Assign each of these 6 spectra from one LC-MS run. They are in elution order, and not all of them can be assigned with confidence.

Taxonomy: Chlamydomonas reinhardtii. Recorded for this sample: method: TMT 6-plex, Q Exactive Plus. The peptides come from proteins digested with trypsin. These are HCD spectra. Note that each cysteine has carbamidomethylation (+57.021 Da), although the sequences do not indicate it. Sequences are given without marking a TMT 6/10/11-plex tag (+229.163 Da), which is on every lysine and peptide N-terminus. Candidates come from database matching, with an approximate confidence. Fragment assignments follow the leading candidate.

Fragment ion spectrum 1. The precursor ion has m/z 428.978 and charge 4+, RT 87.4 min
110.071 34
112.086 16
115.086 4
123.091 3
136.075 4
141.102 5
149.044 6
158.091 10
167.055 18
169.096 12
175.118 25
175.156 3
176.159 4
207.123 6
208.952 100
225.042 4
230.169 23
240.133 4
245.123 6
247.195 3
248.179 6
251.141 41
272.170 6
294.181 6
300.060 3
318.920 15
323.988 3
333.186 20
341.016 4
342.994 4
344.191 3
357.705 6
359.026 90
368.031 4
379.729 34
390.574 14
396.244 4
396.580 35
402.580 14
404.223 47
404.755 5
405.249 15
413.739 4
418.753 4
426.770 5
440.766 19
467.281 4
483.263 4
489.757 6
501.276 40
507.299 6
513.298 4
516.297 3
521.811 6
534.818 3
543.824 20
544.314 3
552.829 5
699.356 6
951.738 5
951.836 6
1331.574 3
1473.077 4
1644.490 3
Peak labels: 404.223 -> y4, 251.141 -> y5^2+, 501.276 -> y5, 110.071 -> imm(H), 175.118 -> y1, 230.169 -> cleaved tag, 333.186 -> y3, 440.766 -> b6-H3PO4^2+, 112.086 -> imm(R-NH3), 405.249 -> b5-H3PO4^2+, 158.091 -> y1-NH3, 245.123 -> y2-NH3, 489.757 -> b6^2+, 240.133 -> internal-PAA, 483.263 -> y5-H2O
Sequence: RRPTS[+79.9663]APHPAASR
Match probability: 70%
Lower-ranked matches: RRPT[+79.9663]SAPHPAASR (confidence 25%)
Too few site-determining ions to place the modification firmly.

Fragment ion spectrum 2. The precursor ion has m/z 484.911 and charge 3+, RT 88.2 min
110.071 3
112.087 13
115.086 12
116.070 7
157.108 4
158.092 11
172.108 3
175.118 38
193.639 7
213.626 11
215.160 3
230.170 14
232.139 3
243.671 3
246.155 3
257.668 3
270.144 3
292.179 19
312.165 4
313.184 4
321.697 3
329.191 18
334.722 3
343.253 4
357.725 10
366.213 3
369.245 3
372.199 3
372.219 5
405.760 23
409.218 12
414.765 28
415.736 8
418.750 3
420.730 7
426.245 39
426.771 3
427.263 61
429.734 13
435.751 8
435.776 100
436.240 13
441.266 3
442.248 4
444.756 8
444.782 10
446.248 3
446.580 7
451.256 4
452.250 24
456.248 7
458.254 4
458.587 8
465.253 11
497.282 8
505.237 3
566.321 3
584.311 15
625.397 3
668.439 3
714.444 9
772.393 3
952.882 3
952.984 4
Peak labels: 426.245 -> y4, 175.118 -> y1, 452.250 -> prec-H3PO4^3+, 292.179 -> b4-H3PO4^2+, 329.191 -> y3, 584.311 -> y6, 230.170 -> cleaved tag, 112.087 -> imm(R-NH3), 429.734 -> b7-H3PO4^2+, 409.218 -> y4-NH3, 465.253 -> b8-H3PO4^2+, 213.626 -> y4^2+, 158.092 -> y1-NH3, 497.282 -> y5, 193.639 -> b1^2+, 157.108 -> y1-H2O, 312.165 -> y3-NH3, 257.668 -> b3^2+, 505.237 -> b8-H2O^2+, 232.139 -> y2, 772.393 -> y8
Sequence: RAGS[+79.9663]STSAPPGR
Match probability: 98%

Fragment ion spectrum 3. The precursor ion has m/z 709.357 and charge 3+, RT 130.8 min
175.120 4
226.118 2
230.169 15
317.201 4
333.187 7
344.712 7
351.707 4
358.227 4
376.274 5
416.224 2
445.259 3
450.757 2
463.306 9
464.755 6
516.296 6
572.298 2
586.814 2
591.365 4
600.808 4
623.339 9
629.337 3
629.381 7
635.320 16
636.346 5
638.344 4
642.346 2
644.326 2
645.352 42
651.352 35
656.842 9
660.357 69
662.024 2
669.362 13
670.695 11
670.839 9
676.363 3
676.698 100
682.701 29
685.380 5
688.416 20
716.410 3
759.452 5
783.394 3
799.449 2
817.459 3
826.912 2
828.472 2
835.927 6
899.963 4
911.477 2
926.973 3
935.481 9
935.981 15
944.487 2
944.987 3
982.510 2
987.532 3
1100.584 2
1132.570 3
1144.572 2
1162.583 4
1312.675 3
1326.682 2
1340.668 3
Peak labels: 676.698 -> prec-H3PO4^3+, 688.416 -> y4, 635.320 -> b11-H3PO4^2+, 230.169 -> cleaved tag, 670.839 -> b12-H3PO4^2+, 463.306 -> y2, 344.712 -> y4^2+, 464.755 -> b6^2+, 835.927 -> y15-H3PO4^2+, 759.452 -> y5, 685.380 -> b4-NH3, 376.274 -> y1, 591.365 -> y3, 600.808 -> b10^2+, 351.707 -> b4^2+, 358.227 -> b1, 1340.668 -> b12-H3PO4, 783.394 -> b14-H3PO4^2+, 1100.584 -> y10-H3PO4, 911.477 -> b6-NH3, 826.912 -> b15-H3PO4^2+, 982.510 -> b7-NH3, 1326.682 -> y12-H3PO4, 828.472 -> y6-H3PO4, 572.298 -> b9^2+
Sequence: QTSRPEAGSGS[+79.9663]APQSK
Match probability: 98%

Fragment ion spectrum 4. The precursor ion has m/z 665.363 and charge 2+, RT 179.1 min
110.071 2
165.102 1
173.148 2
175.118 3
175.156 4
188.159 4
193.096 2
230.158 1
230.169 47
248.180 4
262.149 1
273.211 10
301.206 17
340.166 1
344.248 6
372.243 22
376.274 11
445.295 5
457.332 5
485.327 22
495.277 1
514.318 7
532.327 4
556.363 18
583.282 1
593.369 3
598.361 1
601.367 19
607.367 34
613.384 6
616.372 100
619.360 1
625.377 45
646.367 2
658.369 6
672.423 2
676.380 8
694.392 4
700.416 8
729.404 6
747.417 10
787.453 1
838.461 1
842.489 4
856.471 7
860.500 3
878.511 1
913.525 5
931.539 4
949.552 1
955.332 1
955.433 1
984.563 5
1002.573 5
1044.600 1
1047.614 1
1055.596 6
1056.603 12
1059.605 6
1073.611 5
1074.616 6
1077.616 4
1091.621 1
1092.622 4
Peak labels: 616.372 -> prec-H3PO4^2+, 230.169 -> cleaved tag, 372.243 -> b2, 485.327 -> b3, 556.363 -> b4, 301.206 -> b1, 376.274 -> y1, 273.211 -> a1, 747.417 -> y6-H3PO4, 676.380 -> y5-H3PO4, 700.416 -> b6, 856.471 -> b8-H3PO4, 344.248 -> a2, 613.384 -> b5, 457.332 -> a3, 445.295 -> y2-H3PO4, 532.327 -> y3-H3PO4, 931.539 -> y8-H3PO4, 860.500 -> y7-H3PO4, 672.423 -> a6, 787.453 -> b7, 619.360 -> y4-H3PO4
Sequence: AALAGSSS[+79.9663]K
Match probability: 95%

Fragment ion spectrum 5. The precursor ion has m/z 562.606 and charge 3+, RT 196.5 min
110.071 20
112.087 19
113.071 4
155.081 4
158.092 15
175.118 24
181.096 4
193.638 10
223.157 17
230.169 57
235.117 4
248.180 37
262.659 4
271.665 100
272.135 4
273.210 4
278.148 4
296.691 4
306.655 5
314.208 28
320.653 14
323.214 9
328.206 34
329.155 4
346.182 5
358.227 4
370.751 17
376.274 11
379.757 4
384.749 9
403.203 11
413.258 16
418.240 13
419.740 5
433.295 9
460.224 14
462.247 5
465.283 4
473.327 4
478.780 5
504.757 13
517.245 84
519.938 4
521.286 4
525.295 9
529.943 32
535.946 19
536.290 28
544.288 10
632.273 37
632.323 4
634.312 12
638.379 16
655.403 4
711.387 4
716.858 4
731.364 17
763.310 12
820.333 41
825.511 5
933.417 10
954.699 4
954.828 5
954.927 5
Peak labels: 271.665 -> b3-H3PO4^2+, 517.245 -> y7, 230.169 -> cleaved tag, 820.333 -> y10, 632.273 -> y8, 328.206 -> b4-H3PO4^2+, 529.943 -> prec-H3PO4^3+, 536.290 -> b8-H3PO4^2+, 175.118 -> y1, 112.087 -> imm(R-NH3), 413.258 -> b6-H3PO4^2+, 158.092 -> y1-NH3, 320.653 -> b3^2+, 460.224 -> y6, 763.310 -> y9, 403.203 -> y5, 193.638 -> b1^2+, 933.417 -> y11, 384.749 -> b5-H3PO4^2+, 825.511 -> b6-H3PO4, 462.247 -> b6^2+, 346.182 -> y4, 478.780 -> b7-H3PO4^2+, 272.135 -> y3-NH3, 329.155 -> y4-NH3, 655.403 -> b4-H3PO4
Sequence: RSS[+79.9663]LLGMDGGGGGGR
Match probability: 80%
Lower-ranked matches: RS[+79.9663]SLLGMDGGGGGGR (confidence 20%)
Too few site-determining ions to place the modification firmly.

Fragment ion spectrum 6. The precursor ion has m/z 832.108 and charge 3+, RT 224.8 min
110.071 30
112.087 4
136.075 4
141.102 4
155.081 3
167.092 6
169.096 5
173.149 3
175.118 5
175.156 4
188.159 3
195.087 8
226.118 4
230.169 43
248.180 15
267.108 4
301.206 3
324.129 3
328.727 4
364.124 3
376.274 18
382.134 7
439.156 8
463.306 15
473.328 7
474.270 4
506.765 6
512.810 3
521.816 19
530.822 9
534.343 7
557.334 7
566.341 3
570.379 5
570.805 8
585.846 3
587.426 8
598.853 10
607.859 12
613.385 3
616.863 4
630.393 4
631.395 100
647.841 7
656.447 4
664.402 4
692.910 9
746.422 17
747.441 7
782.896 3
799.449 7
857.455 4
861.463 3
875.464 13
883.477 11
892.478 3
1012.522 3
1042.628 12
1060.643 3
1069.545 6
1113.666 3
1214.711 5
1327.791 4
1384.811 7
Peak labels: 631.395 -> y4, 230.169 -> cleaved tag, 110.071 -> imm(H), 521.816 -> b6-H3PO4^2+, 376.274 -> y1, 746.422 -> y5, 463.306 -> y2, 875.464 -> y6, 607.859 -> b8-H3PO4^2+, 1042.628 -> b6-H3PO4, 883.477 -> b13-H3PO4^2+, 692.910 -> b10-H3PO4^2+, 195.087 -> internal-GH, 439.156 -> internal-S[+79.9663]TGL, 587.426 -> b1, 570.805 -> b6^2+, 557.334 -> b7-H3PO4^2+, 1384.811 -> b10-H3PO4, 382.134 -> internal-HED, 647.841 -> b8-H2O^2+, 799.449 -> prec-H3PO4^3+, 534.343 -> y3, 1069.545 -> y8, 167.092 -> internal-GH-CO, 506.765 -> y7^2+, 169.096 -> internal-PA, 1214.711 -> b8-H3PO4, 267.108 -> internal-HE, 1327.791 -> b9-H3PO4, 656.447 -> b2-H3PO4, 328.727 -> b2-H3PO4^2+, 141.102 -> internal-PA-CO, 857.455 -> y6-H2O, 664.402 -> b9-H3PO4^2+, 324.129 -> internal-GHE, 1113.666 -> b7-H3PO4, 1012.522 -> y7, 613.385 -> y4-H2O, 364.124 -> internal-HED-H2O
Sequence: KS[+79.9663]TGLDATLGHEDPASK
Match probability: 95%